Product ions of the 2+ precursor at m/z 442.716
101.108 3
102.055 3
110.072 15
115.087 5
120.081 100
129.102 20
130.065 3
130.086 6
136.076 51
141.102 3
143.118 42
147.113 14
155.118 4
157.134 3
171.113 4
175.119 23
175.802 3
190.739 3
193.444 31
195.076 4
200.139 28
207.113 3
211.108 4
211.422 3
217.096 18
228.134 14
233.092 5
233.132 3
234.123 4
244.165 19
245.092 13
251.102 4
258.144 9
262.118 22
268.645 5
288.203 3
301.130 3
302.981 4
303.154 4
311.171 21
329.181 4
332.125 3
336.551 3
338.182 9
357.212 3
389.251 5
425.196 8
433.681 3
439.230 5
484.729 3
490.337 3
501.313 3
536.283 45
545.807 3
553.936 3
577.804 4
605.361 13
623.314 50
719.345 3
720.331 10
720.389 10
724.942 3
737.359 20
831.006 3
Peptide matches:
  FNSPTYR (confidence 99%)
Modifications: none | Elemental formula: C40H57N11O12 | Cleavages seen: 6 of 6 | From protein: Protocadherin-16 (DCHS1, Q96JQ0) | Position in protein: 1000-1006 | Protein's organism: Homo sapiens | Neutral mass: 883.417 Da | Residues the ladder does not order: none
Fragment matches: 175.119 y1, 338.182 y2, 439.230 y3, 536.283 y4, 268.645 y4++, 623.314 y5, 737.359 y6, 262.118 b2, 303.154 y5-H2O++, 719.345 y6-H2O, 720.331 y6-NH3, 245.092 b2-NH3, 332.125 b3-NH3, 234.123 a2, 120.081 Imm-F, 136.076 Imm-Y

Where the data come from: The specimen is from Homo sapiens. The sample: extract: depleted plasma, basic reversed-phase peptide fraction; fraction: 5. Protein cleavage by trypsin. For these spectra the fragmentation method was HCD.